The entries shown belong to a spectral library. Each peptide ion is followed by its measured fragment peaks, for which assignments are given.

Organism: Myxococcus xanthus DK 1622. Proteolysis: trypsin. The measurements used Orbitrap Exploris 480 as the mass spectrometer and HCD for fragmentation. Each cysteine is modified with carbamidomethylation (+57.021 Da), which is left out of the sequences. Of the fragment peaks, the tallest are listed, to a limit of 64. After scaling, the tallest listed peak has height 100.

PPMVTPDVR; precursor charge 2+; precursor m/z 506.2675
274.187 100 <y2>
281.052 4
282.051 5
287.149 4
300.062 7
301.061 5
302.061 6
326.154 7 <b3>
328.169 7 <internal PMV>
400.988 4
401.987 11
402.979 5
418.039 6
425.220 6 <b4>
429.211 4
448.733 5 <y8-H2O²⁺>
451.606 4
452.961 7
457.741 36 <y8²⁺>
468.734 4
486.269 6 <y4>
526.278 5
587.317 14 <y5>
619.358 5
641.301 8 <internal PMVTPD>
686.383 30 <y6>
738.350 44 <b7>
817.425 22 <y7>
818.441 8
914.472 29 <y8>
Assignment confidence: very strong

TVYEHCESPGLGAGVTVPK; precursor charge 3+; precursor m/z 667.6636
268.165 7 <internal PGL>
285.156 7 <internal GAGV>
311.172 5
339.203 5
341.179 13
343.234 7 <y3>
368.194 7
430.172 7 <internal YEH>
444.281 15 <y4>
457.277 5
466.278 6
467.262 18
485.272 11
493.256 7
498.299 50 <y11²⁺>
514.172 5 <internal HCES>
571.727 6 <b10-H2O²⁺>
573.311 15
580.741 13 <b10²⁺>
581.250 7
581.788 7
600.373 36 <y6>
623.283 7
630.287 7 <b5>
635.348 6
637.277 7 <b11²⁺>
650.315 9
665.789 8 <b12²⁺>
671.410 24 <y7>
672.396 11
673.386 8
691.387 12
719.246 9
728.431 100 <y8>
754.876 10 <y15²⁺>
773.427 16
774.427 17
788.266 9
790.315 9 <b6>
806.276 21
814.443 14
821.385 12
822.940 6
823.444 29
841.516 13 <y9>
893.490 9
894.872 7
898.535 29 <y10>
900.934 27 <y17²⁺>
901.923 10
907.494 27
907.982 13
919.356 20 <b7>
929.013 6
943.012 28
944.415 5
960.351 8
988.379 23 <b8-H2O>
995.593 27 <y11>
1006.392 50 <b8>
1128.505 5
1130.460 6
1134.531 5
1160.468 58 <b10>
Assignment confidence: very strong